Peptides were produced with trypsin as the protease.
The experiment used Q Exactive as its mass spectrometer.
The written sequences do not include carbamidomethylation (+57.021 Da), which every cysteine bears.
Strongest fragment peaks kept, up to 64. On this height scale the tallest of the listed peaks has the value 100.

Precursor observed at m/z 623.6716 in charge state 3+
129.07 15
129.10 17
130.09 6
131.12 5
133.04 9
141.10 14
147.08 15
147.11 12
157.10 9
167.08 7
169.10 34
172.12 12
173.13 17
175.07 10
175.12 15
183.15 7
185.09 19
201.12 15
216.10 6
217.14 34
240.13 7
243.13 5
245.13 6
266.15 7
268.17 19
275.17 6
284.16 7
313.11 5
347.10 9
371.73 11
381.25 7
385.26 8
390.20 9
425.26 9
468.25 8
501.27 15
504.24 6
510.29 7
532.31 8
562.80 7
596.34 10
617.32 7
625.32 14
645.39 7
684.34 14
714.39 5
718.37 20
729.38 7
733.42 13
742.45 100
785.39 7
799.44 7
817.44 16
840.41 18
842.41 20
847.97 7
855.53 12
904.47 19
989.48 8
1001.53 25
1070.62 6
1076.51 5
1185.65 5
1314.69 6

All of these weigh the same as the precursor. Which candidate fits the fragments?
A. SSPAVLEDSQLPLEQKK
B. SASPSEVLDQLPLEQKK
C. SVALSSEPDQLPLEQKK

Answer: A, SSPAVLEDSQLPLEQKK.

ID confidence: 0.99
Fragment ions: 129.10 y1-18 | 130.09 y1-17 | 147.08 a2 | 147.11 y1 | 175.07 b2 | 268.17 int(PAV) | 371.73 y6^2 | 381.25 int(PAVL) | 385.26 y3-18 | 468.25 int(PLEQ) | 510.29 int(PAVLE) | 532.31 y4 | 596.34 int(PLEQK) | 625.32 int(PAVLED) | 645.39 y5 | 714.39 y12^2 | 742.45 y6 | 799.44 y14^2 | 847.97 y15^2 | 855.53 y7 | 1070.62 y9 | 1185.65 y10 | 1314.69 y11